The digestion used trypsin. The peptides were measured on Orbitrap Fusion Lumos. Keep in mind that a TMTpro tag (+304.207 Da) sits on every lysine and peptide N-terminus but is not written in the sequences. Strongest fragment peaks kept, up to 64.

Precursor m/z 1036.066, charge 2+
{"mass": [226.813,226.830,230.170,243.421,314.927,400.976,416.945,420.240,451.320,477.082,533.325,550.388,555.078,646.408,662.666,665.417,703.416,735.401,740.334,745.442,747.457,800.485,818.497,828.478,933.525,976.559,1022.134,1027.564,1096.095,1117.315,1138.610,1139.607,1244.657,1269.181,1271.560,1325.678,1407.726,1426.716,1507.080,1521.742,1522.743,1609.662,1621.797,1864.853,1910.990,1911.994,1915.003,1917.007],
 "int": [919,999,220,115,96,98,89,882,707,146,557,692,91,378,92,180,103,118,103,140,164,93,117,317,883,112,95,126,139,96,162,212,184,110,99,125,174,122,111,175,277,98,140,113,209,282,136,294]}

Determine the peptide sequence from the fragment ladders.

The precursor ion at m/z 1036.066 carries charge 2+, so its neutral mass is 2070.117 Da.

Take water plus a proton (19.018) as the start and read the y series from the C-terminus:
y1 451.320: +432.302 = K(+304.21)
y2 550.388: +99.068 = V
y3 665.417: +115.029 = D
y4 828.478: +163.061 = Y
y6 1138.610: +310.132 = perhaps F + Y (order unknown)
The gap from the last y ion to the whole peptide (MH+) is 932.51, which corresponds to an unread stretch

b ladder (N-terminus first), start = proton (1.007):
b1 420.240: +419.233 = D with the terminal +304.21
b2 533.325: +113.085 = L/I
b3 646.408: +113.083 = L/I
b4 747.457: +101.049 = T
b5 818.497: +71.040 = A
b6 933.525: +115.028 = D
b 1521.742: +588.217 = an unread stretch
MH+ less water exceeds the last b ion by 531.37, corresponding to perhaps K(+304.21) + V (order unknown)

Partial sequence: DLLTAD[310.132 Da]YDVK. L = Leu or Ile.

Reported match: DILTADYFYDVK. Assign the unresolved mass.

310.132: YF, 310.132 by calculation
Calculated mass 2070.117 Da; observed 2070.117 Da.

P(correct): 99%
Peak labels: 420.240: b1; 451.320: y1; 533.325: b2; 550.388: y2; 646.408: b3; 665.417: y3; 747.457: b4; 800.485: b5-H2O; 818.497: b5; 828.478: y4; 933.525: b6; 1138.610: y6; 1139.607: y6 13C; 1521.742: b10; 1522.743: b10 13C